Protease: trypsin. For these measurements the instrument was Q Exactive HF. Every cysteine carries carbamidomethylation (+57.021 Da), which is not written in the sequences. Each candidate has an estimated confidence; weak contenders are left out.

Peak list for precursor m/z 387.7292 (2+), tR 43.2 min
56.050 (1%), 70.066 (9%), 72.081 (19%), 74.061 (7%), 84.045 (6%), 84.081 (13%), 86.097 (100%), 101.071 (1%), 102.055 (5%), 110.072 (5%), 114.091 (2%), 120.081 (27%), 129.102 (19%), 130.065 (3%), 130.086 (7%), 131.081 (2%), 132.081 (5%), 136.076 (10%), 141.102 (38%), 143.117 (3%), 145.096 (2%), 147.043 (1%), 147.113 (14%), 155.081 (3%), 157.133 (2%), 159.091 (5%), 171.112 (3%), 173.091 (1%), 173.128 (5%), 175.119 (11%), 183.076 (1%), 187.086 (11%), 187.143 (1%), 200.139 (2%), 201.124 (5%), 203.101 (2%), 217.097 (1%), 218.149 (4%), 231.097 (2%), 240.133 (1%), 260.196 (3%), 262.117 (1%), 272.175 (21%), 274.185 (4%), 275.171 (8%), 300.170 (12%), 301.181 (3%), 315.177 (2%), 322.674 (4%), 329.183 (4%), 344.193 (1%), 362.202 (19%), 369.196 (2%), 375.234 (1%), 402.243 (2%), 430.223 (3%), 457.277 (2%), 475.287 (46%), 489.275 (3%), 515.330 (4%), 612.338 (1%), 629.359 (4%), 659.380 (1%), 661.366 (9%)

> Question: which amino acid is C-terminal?
Lysine (K)

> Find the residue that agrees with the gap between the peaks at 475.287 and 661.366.
Measured gap 186.079 versus residue mass 186.079: a match to tryptophan (W).

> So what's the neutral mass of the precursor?
By the relation M = (m/z − 1.00728) × 2, M is 773.444 Da.

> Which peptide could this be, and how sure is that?
LWLSGAK (99%)

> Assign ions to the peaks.
y1 +K 147.113; y2 +A 218.149; y3 +G 275.171; y4 +S 362.202; y5 +L 475.287; y6 +W 661.366; b2 +LW 300.170; y1-H2O 129.102; y1-NH3 130.086; y2-H2O 200.139; y2-NH3 201.124; y4-H2O 344.193; y4-NH3 2+ 173.091; y5-H2O 457.277; y6-NH3 2+ 322.674; a2 272.175; LSGA internal 329.183; imm K-NH3 84.081; imm L/I 86.097; imm W 159.091

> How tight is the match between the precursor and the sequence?
The calculated m/z equals 387.7291; accordingly, the error equals +0.4 ppm.